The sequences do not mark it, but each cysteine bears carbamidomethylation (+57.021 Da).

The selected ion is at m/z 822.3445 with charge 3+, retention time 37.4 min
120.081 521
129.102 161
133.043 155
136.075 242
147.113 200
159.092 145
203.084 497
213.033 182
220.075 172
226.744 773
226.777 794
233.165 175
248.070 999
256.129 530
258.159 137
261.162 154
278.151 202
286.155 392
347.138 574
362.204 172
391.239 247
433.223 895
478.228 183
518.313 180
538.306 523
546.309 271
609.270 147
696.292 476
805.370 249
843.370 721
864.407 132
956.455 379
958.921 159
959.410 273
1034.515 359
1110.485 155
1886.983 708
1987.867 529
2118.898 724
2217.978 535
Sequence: SCVMAGTLSCEGSFLFSSCSQK with a sodium ion in place of a proton (+21.982 Da) (unlocalised)
ID confidence: low
Ion assignments:
| m/z | ion |
|---|---|
| 248.070 | b2 |
| 2118.898 | y19 |
| 843.370 | y7 |
| 347.138 | b3 |
| 2217.978 | y20 |
| 1987.867 | y18 |
| 120.081 | immonium F |
| 203.084 | internal MA |
| 696.292 | y6 |
| 956.455 | y8 |
| 147.113 | y1 |
| 233.165 | internal FL-CO |
| 362.204 | y3 |
| 220.075 | a2 |
| 129.102 | y1-H2O |
| 958.921 | y17++ |
| 133.043 | immonium C(cam) |
| 261.162 | internal FL |
| 609.270 | y5 |

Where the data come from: Recorded for this sample: material: venom (pooled per species); extract: in-solution tryptic digest (FASP); setting: wild-caught, Amazon rainforest. Proteins were subjected to digestion with trypsin. Analysis was carried out on Orbitrap Exploris 480.